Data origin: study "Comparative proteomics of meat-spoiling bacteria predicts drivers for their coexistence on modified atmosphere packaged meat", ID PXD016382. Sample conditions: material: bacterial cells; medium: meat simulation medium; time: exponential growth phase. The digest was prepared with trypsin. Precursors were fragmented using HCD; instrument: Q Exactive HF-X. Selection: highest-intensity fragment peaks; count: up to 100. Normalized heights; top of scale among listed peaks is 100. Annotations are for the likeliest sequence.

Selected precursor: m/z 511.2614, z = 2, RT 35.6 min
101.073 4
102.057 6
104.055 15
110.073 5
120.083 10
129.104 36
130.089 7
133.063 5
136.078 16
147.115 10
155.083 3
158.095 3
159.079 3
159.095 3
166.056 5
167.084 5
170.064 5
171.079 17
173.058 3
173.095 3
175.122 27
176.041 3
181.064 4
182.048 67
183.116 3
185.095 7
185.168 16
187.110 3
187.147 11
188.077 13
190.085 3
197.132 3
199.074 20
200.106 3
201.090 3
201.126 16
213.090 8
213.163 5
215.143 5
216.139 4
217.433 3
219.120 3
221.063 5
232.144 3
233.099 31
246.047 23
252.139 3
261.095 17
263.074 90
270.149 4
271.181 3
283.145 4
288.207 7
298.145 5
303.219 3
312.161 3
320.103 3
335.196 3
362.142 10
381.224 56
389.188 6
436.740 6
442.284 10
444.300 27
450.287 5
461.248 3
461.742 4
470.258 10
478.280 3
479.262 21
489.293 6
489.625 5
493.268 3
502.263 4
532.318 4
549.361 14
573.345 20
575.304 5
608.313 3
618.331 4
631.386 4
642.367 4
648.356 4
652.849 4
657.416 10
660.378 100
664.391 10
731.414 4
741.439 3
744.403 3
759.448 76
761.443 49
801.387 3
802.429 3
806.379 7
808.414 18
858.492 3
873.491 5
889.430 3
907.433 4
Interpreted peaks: 175.122 y1; 288.207 y2; 444.300 y4; 573.345 y5; 660.378 y6; 759.448 y7; 263.074 b2; 362.142 b3; 158.095 y1-NH3; 271.181 y2-NH3; 642.367 y6-H2O; 741.439 y7-H2O; 199.074 b2-CH4SO; 298.145 b3-CH4SO; 479.262 parent-CH4SO++; 102.057 imm E; 104.055 imm M
Candidates:
1. DM[+15.9949]VSEGVLR (prob. 99%)
Modifications: oxidation on M2 | Molecular formula: C41H72N12O16S | Calculated monoisotopic mass: 1020.4910 Da | Error: +16.9 ppm | Intensity explained: 38% | Bond coverage: 6 of 8 | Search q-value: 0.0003 | Protein: Putative transcriptional regulator (MarR family) (BTBSAS_280001, A0A1D2LNV3) | Organism: Brochothrix thermosphacta | Neutral mass: 1020.508 Da | Order taken from the database: D1-M2, G6-V7